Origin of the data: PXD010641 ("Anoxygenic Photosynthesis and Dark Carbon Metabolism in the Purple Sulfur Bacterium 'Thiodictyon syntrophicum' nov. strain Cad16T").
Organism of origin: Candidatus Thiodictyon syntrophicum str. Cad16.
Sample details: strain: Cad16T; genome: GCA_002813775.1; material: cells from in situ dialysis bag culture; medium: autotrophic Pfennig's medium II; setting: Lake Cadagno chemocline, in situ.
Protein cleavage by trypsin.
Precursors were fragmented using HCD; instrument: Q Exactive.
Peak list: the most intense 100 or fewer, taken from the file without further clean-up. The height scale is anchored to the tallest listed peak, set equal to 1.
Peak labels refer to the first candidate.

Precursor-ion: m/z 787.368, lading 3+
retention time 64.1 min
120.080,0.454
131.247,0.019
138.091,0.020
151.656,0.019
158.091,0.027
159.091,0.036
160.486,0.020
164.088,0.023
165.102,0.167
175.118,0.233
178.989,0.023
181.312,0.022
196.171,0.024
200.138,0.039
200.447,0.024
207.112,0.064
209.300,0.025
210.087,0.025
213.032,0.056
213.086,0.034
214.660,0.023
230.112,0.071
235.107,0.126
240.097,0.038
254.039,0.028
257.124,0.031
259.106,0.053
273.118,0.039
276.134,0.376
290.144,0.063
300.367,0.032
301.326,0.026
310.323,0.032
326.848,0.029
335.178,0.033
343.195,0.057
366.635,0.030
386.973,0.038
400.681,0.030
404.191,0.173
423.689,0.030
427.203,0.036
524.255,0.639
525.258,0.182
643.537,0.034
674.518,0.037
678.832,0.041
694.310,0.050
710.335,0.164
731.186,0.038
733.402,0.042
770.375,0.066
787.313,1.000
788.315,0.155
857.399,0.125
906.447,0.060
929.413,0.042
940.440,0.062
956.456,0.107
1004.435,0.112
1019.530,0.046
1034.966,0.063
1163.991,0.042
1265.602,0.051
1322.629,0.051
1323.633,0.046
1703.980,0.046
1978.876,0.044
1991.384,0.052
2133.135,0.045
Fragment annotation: 120.080 = Imm-F | 158.091 = y1-NH3 | 159.091 = Imm-W | 175.118 = y1 | 213.086 = int PD | 257.124 = int QQ | 259.106 = b2-NH3 | 273.118 = y2-NH3 | 276.134 = b2 | 290.144 = y2 | 404.191 = b3 | 427.203 = y3 | 524.255 = y4 | 525.258 = y4 isotope | 710.335 = y5 | 857.399 = y6 | 929.413 = y16++ | 940.440 = y7-CH4SO | 956.456 = b9-H2O | 1004.435 = y7 | 1265.602 = y10-CH4SO | 1322.629 = y11-CH4SO | 1323.633 = y11-CH4SO isotope
Candidates: {"FQQVASNAQGPDIM[Oxidation]FWPHDR": 0.99}
Formula: C105H150N30O31S
Share of listed intensity explained: 51%
Bonds covered: 10 of 19
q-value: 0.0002
Measured neutral mass: 2359.082 Da
Order taken from the database: F1-Q2, A5-I13